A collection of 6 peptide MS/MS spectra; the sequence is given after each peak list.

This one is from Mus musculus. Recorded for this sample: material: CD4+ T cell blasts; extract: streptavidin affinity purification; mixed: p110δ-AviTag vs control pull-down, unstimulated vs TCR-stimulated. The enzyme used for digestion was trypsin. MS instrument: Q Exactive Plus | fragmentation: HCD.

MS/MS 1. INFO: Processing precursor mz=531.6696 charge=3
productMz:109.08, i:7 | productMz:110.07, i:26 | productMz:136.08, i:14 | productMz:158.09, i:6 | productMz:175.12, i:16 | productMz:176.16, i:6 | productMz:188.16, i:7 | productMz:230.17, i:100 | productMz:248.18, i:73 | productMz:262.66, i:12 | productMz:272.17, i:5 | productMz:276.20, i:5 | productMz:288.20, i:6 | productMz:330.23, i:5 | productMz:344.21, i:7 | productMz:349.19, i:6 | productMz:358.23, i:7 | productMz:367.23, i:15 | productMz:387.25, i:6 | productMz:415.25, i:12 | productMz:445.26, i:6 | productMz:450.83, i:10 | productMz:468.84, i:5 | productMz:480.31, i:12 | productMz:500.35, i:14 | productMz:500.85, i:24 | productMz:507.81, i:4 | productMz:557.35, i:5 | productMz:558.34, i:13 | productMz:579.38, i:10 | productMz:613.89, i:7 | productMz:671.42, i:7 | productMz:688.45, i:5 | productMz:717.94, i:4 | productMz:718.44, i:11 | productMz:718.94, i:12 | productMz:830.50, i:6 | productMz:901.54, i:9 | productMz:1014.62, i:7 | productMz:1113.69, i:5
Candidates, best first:
1) [+229.1629]-HLVLAGGSK[+229.1629]PR (confidence 99%)
Assignments:
productMz:109.08, i:7, id:? | productMz:110.07, i:26, id:immonium H | productMz:136.08, i:14, id:? | productMz:158.09, i:6, id:y1-NH3 | productMz:175.12, i:16, id:y1 | productMz:176.16, i:6, id:? | productMz:188.16, i:7, id:? | productMz:230.17, i:100, id:cleaved tag | productMz:248.18, i:73, id:? | productMz:262.66, i:12, id:? | productMz:272.17, i:5, id:y2 | productMz:276.20, i:5, id:? | productMz:288.20, i:6, id:? | productMz:330.23, i:5, id:? | productMz:344.21, i:7, id:? | productMz:349.19, i:6, id:? | productMz:358.23, i:7, id:? | productMz:367.23, i:15, id:b1 | productMz:387.25, i:6, id:? | productMz:415.25, i:12, id:? | productMz:445.26, i:6, id:? | productMz:450.83, i:10, id:? | productMz:468.84, i:5, id:? | productMz:480.31, i:12, id:b2 | productMz:500.35, i:14, id:? | productMz:500.85, i:24, id:? | productMz:507.81, i:4, id:y8²⁺ | productMz:557.35, i:5, id:y9²⁺ | productMz:558.34, i:13, id:? | productMz:579.38, i:10, id:b3 | productMz:613.89, i:7, id:y10²⁺ | productMz:671.42, i:7, id:? | productMz:688.45, i:5, id:? | productMz:717.94, i:4, id:? | productMz:718.44, i:11, id:? | productMz:718.94, i:12, id:? | productMz:830.50, i:6, id:y6 | productMz:901.54, i:9, id:y7 | productMz:1014.62, i:7, id:y8 | productMz:1113.69, i:5, id:y9

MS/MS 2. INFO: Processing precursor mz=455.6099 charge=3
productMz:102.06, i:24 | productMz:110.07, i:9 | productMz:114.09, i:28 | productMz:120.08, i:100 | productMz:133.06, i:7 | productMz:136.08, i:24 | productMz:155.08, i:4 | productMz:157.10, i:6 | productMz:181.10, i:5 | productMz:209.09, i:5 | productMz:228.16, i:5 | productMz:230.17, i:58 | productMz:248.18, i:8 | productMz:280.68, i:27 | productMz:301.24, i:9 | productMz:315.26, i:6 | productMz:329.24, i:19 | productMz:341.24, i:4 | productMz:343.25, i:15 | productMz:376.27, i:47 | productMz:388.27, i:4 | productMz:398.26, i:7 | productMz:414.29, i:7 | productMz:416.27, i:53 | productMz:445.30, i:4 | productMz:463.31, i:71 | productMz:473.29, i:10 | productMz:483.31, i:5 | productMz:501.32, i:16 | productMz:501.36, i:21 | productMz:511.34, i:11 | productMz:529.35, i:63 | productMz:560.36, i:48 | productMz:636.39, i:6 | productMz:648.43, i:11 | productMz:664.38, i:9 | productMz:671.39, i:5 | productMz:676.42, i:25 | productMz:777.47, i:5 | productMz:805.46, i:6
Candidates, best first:
1) [+229.1629]-VSLFEPSK[+229.1629] (confidence 99%)
Assignments:
productMz:102.06, i:24, id:immonium E | productMz:110.07, i:9, id:? | productMz:114.09, i:28, id:? | productMz:120.08, i:100, id:immonium F | productMz:133.06, i:7, id:? | productMz:136.08, i:24, id:? | productMz:155.08, i:4, id:? | productMz:157.10, i:6, id:? | productMz:181.10, i:5, id:? | productMz:209.09, i:5, id:? | productMz:228.16, i:5, id:? | productMz:230.17, i:58, id:cleaved tag | productMz:248.18, i:8, id:? | productMz:280.68, i:27, id:y3²⁺ | productMz:301.24, i:9, id:a1 | productMz:315.26, i:6, id:? | productMz:329.24, i:19, id:b1 | productMz:341.24, i:4, id:? | productMz:343.25, i:15, id:? | productMz:376.27, i:47, id:y1 | productMz:388.27, i:4, id:a2 | productMz:398.26, i:7, id:b2-H2O | productMz:414.29, i:7, id:? | productMz:416.27, i:53, id:b2 | productMz:445.30, i:4, id:y2-H2O | productMz:463.31, i:71, id:y2 | productMz:473.29, i:10, id:? | productMz:483.31, i:5, id:? | productMz:501.32, i:16, id:? | productMz:501.36, i:21, id:a3 | productMz:511.34, i:11, id:b3-H2O | productMz:529.35, i:63, id:b3 | productMz:560.36, i:48, id:y3 | productMz:636.39, i:6, id:? | productMz:648.43, i:11, id:a4 | productMz:664.38, i:9, id:? | productMz:671.39, i:5, id:y4-H2O | productMz:676.42, i:25, id:b4 | productMz:777.47, i:5, id:a5 | productMz:805.46, i:6, id:b5

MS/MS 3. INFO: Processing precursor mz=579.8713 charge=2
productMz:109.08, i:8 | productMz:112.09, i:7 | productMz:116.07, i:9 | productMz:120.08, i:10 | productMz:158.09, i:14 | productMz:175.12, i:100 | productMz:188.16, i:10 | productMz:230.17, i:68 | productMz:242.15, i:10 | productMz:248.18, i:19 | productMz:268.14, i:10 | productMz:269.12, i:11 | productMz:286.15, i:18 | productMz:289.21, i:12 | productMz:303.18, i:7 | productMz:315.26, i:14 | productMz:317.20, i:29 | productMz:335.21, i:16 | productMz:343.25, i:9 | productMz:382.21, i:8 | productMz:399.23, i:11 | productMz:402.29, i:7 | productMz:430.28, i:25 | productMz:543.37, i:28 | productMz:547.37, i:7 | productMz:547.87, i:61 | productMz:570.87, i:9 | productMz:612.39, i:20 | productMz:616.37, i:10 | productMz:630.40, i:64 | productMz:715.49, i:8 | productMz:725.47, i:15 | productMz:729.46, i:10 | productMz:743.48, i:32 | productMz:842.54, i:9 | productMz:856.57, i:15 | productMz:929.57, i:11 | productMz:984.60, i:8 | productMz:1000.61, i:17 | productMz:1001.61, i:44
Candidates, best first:
1) [+229.1629]-SLLSILQR (confidence 98%)
Assignments:
productMz:109.08, i:8, id:? | productMz:112.09, i:7, id:immonium R-NH3 | productMz:116.07, i:9, id:? | productMz:120.08, i:10, id:? | productMz:158.09, i:14, id:y1-NH3 | productMz:175.12, i:100, id:y1 | productMz:188.16, i:10, id:? | productMz:230.17, i:68, id:cleaved tag | productMz:242.15, i:10, id:int(LQ) | productMz:248.18, i:19, id:? | productMz:268.14, i:10, id:? | productMz:269.12, i:11, id:? | productMz:286.15, i:18, id:y2-NH3 | productMz:289.21, i:12, id:a1 | productMz:303.18, i:7, id:y2 | productMz:315.26, i:14, id:? | productMz:317.20, i:29, id:b1 | productMz:335.21, i:16, id:? | productMz:343.25, i:9, id:? | productMz:382.21, i:8, id:? | productMz:399.23, i:11, id:y3-NH3 | productMz:402.29, i:7, id:a2 | productMz:430.28, i:25, id:b2 | productMz:543.37, i:28, id:b3 | productMz:547.37, i:7, id:? | productMz:547.87, i:61, id:? | productMz:570.87, i:9, id:precursor-H2O²⁺ | productMz:612.39, i:20, id:b4-H2O | productMz:616.37, i:10, id:y5 | productMz:630.40, i:64, id:b4 | productMz:715.49, i:8, id:a5 | productMz:725.47, i:15, id:b5-H2O | productMz:729.46, i:10, id:y6 | productMz:743.48, i:32, id:b5 | productMz:842.54, i:9, id:y7 | productMz:856.57, i:15, id:b6 | productMz:929.57, i:11, id:? | productMz:984.60, i:8, id:? | productMz:1000.61, i:17, id:? | productMz:1001.61, i:44, id:?

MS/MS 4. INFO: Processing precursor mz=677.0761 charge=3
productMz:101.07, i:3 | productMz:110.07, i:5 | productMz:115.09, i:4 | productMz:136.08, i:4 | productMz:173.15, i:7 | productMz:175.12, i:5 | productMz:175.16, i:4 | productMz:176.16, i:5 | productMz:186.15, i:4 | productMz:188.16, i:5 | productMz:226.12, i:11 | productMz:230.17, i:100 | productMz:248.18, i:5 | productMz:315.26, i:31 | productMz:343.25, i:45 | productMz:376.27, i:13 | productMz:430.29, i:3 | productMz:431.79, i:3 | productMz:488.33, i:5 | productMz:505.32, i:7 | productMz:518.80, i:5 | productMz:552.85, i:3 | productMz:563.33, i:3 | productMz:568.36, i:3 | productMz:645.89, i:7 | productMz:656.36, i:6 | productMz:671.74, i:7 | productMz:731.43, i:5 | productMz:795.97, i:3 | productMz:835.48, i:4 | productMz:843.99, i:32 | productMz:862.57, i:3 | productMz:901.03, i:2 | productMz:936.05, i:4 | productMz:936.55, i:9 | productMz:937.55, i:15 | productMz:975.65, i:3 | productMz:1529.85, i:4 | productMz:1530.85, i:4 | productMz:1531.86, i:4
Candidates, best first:
1) [+229.1629]-LPQTQQELK[+229.1629]EK[+229.1629] (confidence 99%)
Assignments:
productMz:101.07, i:3, id:immonium Q | productMz:110.07, i:5, id:? | productMz:115.09, i:4, id:? | productMz:136.08, i:4, id:? | productMz:173.15, i:7, id:? | productMz:175.12, i:5, id:? | productMz:175.16, i:4, id:? | productMz:176.16, i:5, id:? | productMz:186.15, i:4, id:? | productMz:188.16, i:5, id:? | productMz:226.12, i:11, id:? | productMz:230.17, i:100, id:cleaved tag | productMz:248.18, i:5, id:? | productMz:315.26, i:31, id:a1 | productMz:343.25, i:45, id:b1 | productMz:376.27, i:13, id:y1 | productMz:430.29, i:3, id:? | productMz:431.79, i:3, id:y3²⁺ | productMz:488.33, i:5, id:y4²⁺ | productMz:505.32, i:7, id:y2 | productMz:518.80, i:5, id:? | productMz:552.85, i:3, id:y5²⁺ | productMz:563.33, i:3, id:? | productMz:568.36, i:3, id:b3 | productMz:645.89, i:7, id:? | productMz:656.36, i:6, id:? | productMz:671.74, i:7, id:? | productMz:731.43, i:5, id:y8²⁺ | productMz:795.97, i:3, id:? | productMz:835.48, i:4, id:y10-NH3²⁺ | productMz:843.99, i:32, id:y10²⁺ | productMz:862.57, i:3, id:y3 | productMz:901.03, i:2, id:? | productMz:936.05, i:4, id:? | productMz:936.55, i:9, id:? | productMz:937.55, i:15, id:? | productMz:975.65, i:3, id:y4 | productMz:1529.85, i:4, id:? | productMz:1530.85, i:4, id:? | productMz:1531.86, i:4, id:?

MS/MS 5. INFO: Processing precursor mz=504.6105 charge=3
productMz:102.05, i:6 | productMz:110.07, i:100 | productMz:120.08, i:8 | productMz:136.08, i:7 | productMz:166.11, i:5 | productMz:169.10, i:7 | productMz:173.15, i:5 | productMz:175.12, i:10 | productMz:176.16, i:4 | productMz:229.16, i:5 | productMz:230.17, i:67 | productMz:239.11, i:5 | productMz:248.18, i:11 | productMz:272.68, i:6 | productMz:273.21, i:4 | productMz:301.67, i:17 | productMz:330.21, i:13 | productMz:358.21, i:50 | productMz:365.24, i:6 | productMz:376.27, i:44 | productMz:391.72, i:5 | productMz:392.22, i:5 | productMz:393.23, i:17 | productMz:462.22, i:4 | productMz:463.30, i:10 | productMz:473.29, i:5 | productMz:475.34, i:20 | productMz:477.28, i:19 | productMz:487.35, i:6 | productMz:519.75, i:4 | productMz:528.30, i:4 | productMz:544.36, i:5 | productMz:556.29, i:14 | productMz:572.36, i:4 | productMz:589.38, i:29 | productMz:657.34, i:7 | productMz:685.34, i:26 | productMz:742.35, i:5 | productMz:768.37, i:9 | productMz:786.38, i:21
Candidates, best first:
1) [+229.1629]-YYETHNVK[+229.1629] (confidence 99%)
Assignments:
productMz:102.05, i:6, id:immonium E | productMz:110.07, i:100, id:immonium H | productMz:120.08, i:8, id:? | productMz:136.08, i:7, id:immonium Y | productMz:166.11, i:5, id:? | productMz:169.10, i:7, id:? | productMz:173.15, i:5, id:? | productMz:175.12, i:10, id:? | productMz:176.16, i:4, id:? | productMz:229.16, i:5, id:? | productMz:230.17, i:67, id:cleaved tag | productMz:239.11, i:5, id:int(TH) | productMz:248.18, i:11, id:? | productMz:272.68, i:6, id:? | productMz:273.21, i:4, id:? | productMz:301.67, i:17, id:? | productMz:330.21, i:13, id:? | productMz:358.21, i:50, id:? | productMz:365.24, i:6, id:a1 | productMz:376.27, i:44, id:y1 | productMz:391.72, i:5, id:? | productMz:392.22, i:5, id:? | productMz:393.23, i:17, id:b1 | productMz:462.22, i:4, id:b5²⁺ | productMz:463.30, i:10, id:? | productMz:473.29, i:5, id:? | productMz:475.34, i:20, id:y2 | productMz:477.28, i:19, id:? | productMz:487.35, i:6, id:? | productMz:519.75, i:4, id:? | productMz:528.30, i:4, id:a2 | productMz:544.36, i:5, id:? | productMz:556.29, i:14, id:b2 | productMz:572.36, i:4, id:y3-NH3 | productMz:589.38, i:29, id:y3 | productMz:657.34, i:7, id:a3 | productMz:685.34, i:26, id:b3 | productMz:742.35, i:5, id:? | productMz:768.37, i:9, id:b4-H2O | productMz:786.38, i:21, id:b4

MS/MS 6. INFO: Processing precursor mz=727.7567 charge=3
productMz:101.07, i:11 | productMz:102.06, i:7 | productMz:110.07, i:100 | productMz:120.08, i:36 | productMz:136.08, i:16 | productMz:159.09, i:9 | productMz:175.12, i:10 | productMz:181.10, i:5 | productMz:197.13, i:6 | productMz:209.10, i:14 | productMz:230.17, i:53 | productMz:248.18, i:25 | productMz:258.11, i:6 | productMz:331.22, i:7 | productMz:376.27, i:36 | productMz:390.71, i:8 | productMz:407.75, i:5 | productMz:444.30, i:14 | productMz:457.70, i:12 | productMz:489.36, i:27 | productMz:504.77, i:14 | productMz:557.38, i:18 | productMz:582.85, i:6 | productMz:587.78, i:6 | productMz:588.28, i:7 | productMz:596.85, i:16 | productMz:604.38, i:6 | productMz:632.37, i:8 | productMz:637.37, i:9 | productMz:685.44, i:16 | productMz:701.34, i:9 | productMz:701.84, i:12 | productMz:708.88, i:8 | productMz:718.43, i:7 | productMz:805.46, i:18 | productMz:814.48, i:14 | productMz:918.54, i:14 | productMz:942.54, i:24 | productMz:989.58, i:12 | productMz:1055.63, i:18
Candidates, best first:
1) [+229.1629]-TLLQEQLHALSNDIK[+229.1629] (confidence 99%)
Assignments:
productMz:101.07, i:11, id:immonium Q | productMz:102.06, i:7, id:immonium E | productMz:110.07, i:100, id:immonium H | productMz:120.08, i:36, id:? | productMz:136.08, i:16, id:? | productMz:159.09, i:9, id:? | productMz:175.12, i:10, id:? | productMz:181.10, i:5, id:? | productMz:197.13, i:6, id:? | productMz:209.10, i:14, id:int(HA) | productMz:230.17, i:53, id:cleaved tag | productMz:248.18, i:25, id:? | productMz:258.11, i:6, id:int(QE) | productMz:331.22, i:7, id:b1 | productMz:376.27, i:36, id:y1 | productMz:390.71, i:8, id:? | productMz:407.75, i:5, id:? | productMz:444.30, i:14, id:b2 | productMz:457.70, i:12, id:? | productMz:489.36, i:27, id:y2 | productMz:504.77, i:14, id:? | productMz:557.38, i:18, id:b3 | productMz:582.85, i:6, id:? | productMz:587.78, i:6, id:? | productMz:588.28, i:7, id:? | productMz:596.85, i:16, id:b8²⁺ | productMz:604.38, i:6, id:y3 | productMz:632.37, i:8, id:b9²⁺ | productMz:637.37, i:9, id:? | productMz:685.44, i:16, id:b4 | productMz:701.34, i:9, id:? | productMz:701.84, i:12, id:? | productMz:708.88, i:8, id:? | productMz:718.43, i:7, id:y4 | productMz:805.46, i:18, id:y5 | productMz:814.48, i:14, id:b5 | productMz:918.54, i:14, id:y6 | productMz:942.54, i:24, id:b6 | productMz:989.58, i:12, id:y7 | productMz:1055.63, i:18, id:b7